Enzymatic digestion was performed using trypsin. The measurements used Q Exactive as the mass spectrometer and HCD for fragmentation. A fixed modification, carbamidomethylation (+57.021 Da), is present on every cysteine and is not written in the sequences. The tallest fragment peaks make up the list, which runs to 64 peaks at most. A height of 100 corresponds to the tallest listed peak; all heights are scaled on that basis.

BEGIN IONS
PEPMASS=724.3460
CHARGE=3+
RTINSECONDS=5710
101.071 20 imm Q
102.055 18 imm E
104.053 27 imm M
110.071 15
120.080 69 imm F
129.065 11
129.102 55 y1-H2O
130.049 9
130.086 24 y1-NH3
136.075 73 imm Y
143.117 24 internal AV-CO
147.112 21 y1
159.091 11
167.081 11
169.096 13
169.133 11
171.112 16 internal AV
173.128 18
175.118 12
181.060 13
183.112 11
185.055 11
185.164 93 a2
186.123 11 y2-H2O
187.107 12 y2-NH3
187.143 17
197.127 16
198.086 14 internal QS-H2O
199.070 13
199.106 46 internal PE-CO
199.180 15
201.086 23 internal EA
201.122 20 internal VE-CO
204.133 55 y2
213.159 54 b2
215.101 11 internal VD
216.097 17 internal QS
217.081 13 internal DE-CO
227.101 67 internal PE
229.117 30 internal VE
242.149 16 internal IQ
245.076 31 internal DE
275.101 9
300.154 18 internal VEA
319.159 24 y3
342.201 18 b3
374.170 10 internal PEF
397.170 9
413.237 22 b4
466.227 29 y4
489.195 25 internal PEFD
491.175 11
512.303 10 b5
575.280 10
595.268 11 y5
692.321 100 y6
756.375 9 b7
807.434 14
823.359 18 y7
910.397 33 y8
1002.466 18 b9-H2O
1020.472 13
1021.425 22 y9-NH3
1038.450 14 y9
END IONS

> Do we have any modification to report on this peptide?
None to report.

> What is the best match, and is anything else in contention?
LVEAVDEYTIQSMPEFDGK
Estimated confidence: confident

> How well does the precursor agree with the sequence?
The m/z should be 724.3453 in theory, so the error is +1.0 ppm.